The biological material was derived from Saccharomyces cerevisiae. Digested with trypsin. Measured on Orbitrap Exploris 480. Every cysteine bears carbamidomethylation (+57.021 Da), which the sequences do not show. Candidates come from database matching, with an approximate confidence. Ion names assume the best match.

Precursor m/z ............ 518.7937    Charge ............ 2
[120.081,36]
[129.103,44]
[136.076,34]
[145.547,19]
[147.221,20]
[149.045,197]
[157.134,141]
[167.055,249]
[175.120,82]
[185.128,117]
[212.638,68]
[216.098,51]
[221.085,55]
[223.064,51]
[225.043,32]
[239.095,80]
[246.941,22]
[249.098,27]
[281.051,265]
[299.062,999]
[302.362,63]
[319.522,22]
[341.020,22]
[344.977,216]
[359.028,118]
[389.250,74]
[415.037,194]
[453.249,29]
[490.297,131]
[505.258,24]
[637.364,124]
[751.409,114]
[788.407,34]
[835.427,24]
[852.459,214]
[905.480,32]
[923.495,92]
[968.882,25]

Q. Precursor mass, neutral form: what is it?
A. (m/z − 1.00728) × 2 = 1035.573 Da.

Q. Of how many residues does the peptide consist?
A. It contains 9 residues.

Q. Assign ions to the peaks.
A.
120.081  imm. F
157.134  a(2)
175.120  y(1)
185.128  b(2)
389.250  y(3)
453.249  y(8)-H2O^2+
490.297  y(4)
637.364  y(5)
751.409  y(6)
835.427  y(7)-NH3
852.459  y(7)
905.480  y(8)-H2O
923.495  y(8)

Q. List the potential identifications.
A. LATNFTTLR, 99%

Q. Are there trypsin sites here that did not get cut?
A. Count: 0.

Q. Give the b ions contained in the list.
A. b2.

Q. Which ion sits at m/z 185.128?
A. You are looking at b(2) at m/z 185.128, which corresponds to the first 2 residues (LA), charge 1+.

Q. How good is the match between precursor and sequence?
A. The m/z should be 518.7929 in theory, so the error is +1.5 ppm.